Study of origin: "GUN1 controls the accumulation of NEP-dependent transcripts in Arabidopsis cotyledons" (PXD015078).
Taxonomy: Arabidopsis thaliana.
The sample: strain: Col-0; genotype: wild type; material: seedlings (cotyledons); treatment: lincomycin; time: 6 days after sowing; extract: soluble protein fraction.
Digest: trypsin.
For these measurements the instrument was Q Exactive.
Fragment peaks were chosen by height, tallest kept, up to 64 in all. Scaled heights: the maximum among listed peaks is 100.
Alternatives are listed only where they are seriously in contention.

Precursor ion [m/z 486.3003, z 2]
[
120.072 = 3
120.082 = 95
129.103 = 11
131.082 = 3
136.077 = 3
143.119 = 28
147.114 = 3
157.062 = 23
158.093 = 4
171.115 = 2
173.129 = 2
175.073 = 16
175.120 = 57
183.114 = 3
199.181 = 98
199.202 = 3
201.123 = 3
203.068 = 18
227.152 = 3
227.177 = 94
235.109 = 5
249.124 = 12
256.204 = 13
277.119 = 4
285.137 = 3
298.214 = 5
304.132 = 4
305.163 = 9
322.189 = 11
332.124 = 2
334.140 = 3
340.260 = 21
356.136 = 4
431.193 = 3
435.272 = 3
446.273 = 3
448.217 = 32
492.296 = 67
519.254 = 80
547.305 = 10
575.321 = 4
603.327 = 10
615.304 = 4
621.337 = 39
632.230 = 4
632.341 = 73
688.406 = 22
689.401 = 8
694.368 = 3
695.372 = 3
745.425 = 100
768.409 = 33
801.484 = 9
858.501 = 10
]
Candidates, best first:
- LLLLAGTDR (confidence 99%)
PTMs: none
Chemical formula: C43H78N12O13
Theoretical neutral mass: 970.5811 Da
Error: +5.1 ppm
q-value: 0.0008
Measured neutral mass: 970.586 Da
Stretches of unproven order: G6-D8
Assignments: {"y1-NH3": 158.093, "y1": 175.120, "a2": 199.181, "b2": 227.177, "int. LLA": 298.214, "b3": 340.260, "y4-NH3": 431.193, "y4": 448.217, "y5": 519.254, "y6": 632.341, "y7": 745.425, "y8": 858.501}